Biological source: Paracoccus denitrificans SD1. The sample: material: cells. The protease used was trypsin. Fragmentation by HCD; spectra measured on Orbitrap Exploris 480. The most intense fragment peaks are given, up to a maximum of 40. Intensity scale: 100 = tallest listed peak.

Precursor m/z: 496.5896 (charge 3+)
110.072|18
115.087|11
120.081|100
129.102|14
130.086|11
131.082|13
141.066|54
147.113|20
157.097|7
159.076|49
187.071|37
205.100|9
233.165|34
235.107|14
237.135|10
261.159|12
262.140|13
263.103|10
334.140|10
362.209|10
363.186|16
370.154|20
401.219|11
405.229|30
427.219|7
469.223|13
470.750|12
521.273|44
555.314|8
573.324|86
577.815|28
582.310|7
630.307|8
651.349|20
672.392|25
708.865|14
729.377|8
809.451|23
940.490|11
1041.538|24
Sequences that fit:
* ADFITMHVPLTDK, near certain
Modifications: none; Elemental formula: C67H106N16O20S; Theoretical neutral mass: 1486.7490 Da; Mass error: -1.4 ppm; Matched intensity: 85%; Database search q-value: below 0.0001; Protein: D-3-phosphoglycerate dehydrogenase (Pden_0814, A1B082); Protein positions: 197-209; Taxon: Paracoccus denitrificans
Fragment ions:
ion	m/z
imm(H)	110.072
imm(F)	120.081
y1-H2O+	129.102
y1-NH3+	130.086
y1+	147.113
a2+	159.076
b2+	187.071
int FI-CO	233.165
int DF-CO	235.107
int HV	237.135
int FI	261.159
y2+	262.140
int DF	263.103
b3+	334.140
int FIT	362.209
y3+	363.186
int TMH	370.154
y7++	405.229
int PLTD	427.219
int TMHV	469.223
y8++	470.750
y9++	521.273
y5-H2O+	555.314
y5+	573.324
y10++	577.815
y11++	651.349
y6+	672.392
y12++	708.865
y7+	809.451
y8+	940.490
y9+	1041.538